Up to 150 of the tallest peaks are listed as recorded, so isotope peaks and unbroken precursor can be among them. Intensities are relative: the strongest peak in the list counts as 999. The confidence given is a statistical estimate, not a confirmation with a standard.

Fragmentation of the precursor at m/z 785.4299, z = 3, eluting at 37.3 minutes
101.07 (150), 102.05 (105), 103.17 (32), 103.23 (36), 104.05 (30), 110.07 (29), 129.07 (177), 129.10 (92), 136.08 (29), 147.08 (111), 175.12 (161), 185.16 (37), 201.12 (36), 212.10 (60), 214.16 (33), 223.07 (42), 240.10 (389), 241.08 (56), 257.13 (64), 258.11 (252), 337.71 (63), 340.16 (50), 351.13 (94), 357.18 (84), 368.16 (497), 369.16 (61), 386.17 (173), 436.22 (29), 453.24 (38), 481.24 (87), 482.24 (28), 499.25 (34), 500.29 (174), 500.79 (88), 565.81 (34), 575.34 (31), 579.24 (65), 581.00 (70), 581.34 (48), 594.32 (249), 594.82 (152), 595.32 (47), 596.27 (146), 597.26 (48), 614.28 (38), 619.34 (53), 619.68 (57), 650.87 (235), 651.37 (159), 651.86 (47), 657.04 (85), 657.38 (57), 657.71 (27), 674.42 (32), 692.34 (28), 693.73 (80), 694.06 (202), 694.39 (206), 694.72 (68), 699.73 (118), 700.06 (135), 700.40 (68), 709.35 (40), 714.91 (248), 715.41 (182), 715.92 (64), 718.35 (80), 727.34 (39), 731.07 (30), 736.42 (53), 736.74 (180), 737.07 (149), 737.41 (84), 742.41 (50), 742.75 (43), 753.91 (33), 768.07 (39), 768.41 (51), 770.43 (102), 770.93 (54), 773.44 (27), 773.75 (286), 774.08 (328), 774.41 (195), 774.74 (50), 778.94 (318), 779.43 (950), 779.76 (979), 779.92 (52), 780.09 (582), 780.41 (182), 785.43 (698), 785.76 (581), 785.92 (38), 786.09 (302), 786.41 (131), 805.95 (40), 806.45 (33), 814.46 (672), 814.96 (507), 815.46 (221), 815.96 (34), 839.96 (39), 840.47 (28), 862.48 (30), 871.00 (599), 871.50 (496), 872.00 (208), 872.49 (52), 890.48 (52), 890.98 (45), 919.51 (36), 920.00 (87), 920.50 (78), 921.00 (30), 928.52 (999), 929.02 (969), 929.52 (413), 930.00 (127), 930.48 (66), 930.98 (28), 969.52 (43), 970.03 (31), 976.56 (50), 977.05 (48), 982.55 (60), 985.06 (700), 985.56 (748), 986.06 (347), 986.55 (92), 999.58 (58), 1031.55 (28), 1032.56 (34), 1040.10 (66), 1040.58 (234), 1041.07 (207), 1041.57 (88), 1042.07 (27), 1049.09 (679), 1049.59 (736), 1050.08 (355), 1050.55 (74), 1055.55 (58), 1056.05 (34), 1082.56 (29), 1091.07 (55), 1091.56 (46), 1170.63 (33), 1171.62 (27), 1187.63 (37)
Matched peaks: 175.12 (y1) | 575.34 (y4) | 674.42 (y5) | 337.71 (y5^2+) | 999.58 (y8) | 500.29 (y8^2+) | 565.81 (y9^2+) | 1187.63 (y10) | 594.32 (y10^2+) | 650.87 (y11^2+) | 714.91 (y12^2+) | 778.94 (y13^2+) | 814.46 (y14^2+) | 871.00 (y15^2+) | 928.52 (y16^2+) | 985.06 (y17^2+) | 657.04 (y17^3+) | 1049.09 (y18^2+) | 699.73 (y18^3+) | 742.41 (y19^3+) | 258.11 (b2) | 386.17 (b3) | 499.25 (b4) | 614.28 (b5) | 982.55 (y8-NH3) | 770.43 (y13-NH3^2+) | 805.95 (y14-NH3^2+) | 862.48 (y15-NH3^2+) | 919.51 (y16-H2O^2+) | 920.00 (y16-NH3^2+) | 1040.58 (y18-NH3^2+) | 240.10 (b2-H2O) | 368.16 (b3-H2O) | 481.24 (b4-H2O) | 596.27 (b5-H2O) | 709.35 (b6-H2O) | 102.05 (a1) | 779.43 (prec-H2O^3+) | 785.43 (prec^3+) | 257.13 (int. QQ) | 357.18 (int. QLD) | 101.07 (imm. Q) | 104.05 (imm. M) | 369.16 (b3-H2O 13C) | 500.79 (y8^2+ 13C) | 594.82 (y10^2+ 13C) | 595.32 (y10^2+ 13C2) | 651.37 (y11^2+ 13C) | 651.86 (y11^2+ 13C2) | 657.38 (y17^3+ 13C) | 657.71 (y17^3+ 13C2) | 700.06 (y18^3+ 13C) | 700.40 (y18^3+ 13C2) | 715.41 (y12^2+ 13C) | 715.92 (y12^2+ 13C2) | 770.93 (y13-NH3^2+ 13C) | 779.76 (prec-H2O^3+ 13C) | 780.09 (prec-H2O^3+ 13C2) | 785.76 (prec^3+ 13C) | 786.09 (prec^3+ 13C2) | 806.45 (y14-NH3^2+ 13C) | 814.96 (y14^2+ 13C) | 815.46 (y14^2+ 13C2) | 815.96 (y14^2+ 13C3) | 871.50 (y15^2+ 13C) | 872.00 (y15^2+ 13C2) | 920.50 (y16-NH3^2+ 13C) | 921.00 (y16-NH3^2+ 13C2) | 929.02 (y16^2+ 13C) | 929.52 (y16^2+ 13C2) | 985.56 (y17^2+ 13C) | 986.06 (y17^2+ 13C2) | 1041.07 (y18-NH3^2+ 13C) | 1041.57 (y18-NH3^2+ 13C2) | 1042.07 (y18-NH3^2+ 13C3) | 1049.59 (y18^2+ 13C)
Candidate: EQQLDLAQKIGMPVEVIMRR
P(correct): 99%
Competing matches: none found
Molecular formula: C101H176N30O30S2 | Precursor mass error: +2.9 ppm | Share of listed intensity explained: 77% | Protein: Pyruvate, phosphate dikinase (Amuc_1974, B2UNS1) | Residues: 672-691 | Measured neutral mass: 2353.268 Da | Stretches of unproven order: P13-E15, I17-R19

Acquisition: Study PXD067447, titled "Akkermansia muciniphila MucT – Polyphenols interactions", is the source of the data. The biological source of the sample is Akkermansia muciniphila ATCC BAA-835. The sample: strain: MucT (ATCC BAA-835); material: cells; medium: basal medium; treatment: vehicle control; time: 21 h. Proteins were digested with trypsin. Mass spectrometer Orbitrap Exploris 480, fragmentation HCD.